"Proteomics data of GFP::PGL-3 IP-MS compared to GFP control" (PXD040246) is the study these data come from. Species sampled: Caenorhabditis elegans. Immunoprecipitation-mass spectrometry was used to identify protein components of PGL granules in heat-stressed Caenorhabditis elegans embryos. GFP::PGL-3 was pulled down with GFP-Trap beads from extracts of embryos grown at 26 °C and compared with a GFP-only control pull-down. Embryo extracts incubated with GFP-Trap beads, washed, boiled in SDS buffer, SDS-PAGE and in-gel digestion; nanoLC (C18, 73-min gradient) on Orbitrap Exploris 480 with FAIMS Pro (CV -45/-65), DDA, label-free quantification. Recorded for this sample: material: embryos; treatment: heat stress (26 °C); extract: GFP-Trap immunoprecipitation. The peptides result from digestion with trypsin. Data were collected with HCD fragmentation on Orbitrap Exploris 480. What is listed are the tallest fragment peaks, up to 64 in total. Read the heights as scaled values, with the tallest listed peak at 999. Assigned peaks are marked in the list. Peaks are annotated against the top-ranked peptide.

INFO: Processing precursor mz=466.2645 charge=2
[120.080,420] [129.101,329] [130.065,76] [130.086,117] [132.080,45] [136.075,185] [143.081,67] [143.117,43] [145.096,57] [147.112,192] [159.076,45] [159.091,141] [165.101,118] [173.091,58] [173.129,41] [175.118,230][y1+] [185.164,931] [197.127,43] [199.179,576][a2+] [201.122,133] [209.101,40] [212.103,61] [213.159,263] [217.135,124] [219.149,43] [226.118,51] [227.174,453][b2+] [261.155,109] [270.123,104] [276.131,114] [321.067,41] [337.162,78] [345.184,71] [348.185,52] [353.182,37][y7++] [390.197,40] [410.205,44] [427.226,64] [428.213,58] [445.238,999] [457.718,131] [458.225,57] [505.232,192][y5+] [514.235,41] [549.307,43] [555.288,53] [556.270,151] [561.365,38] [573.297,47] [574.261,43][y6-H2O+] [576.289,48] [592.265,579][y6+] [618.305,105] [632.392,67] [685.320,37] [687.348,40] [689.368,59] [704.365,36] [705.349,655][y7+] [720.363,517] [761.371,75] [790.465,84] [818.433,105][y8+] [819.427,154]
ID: LLISSAGDR (99%)
Molecular formula: C39H70N12O14
Theoretical neutral mass: 930.5134 Da
Error: +1.1 ppm
Cleavages seen: 5 of 8
Measured neutral mass: 930.514 Da
Stretches of unproven order: S5-D8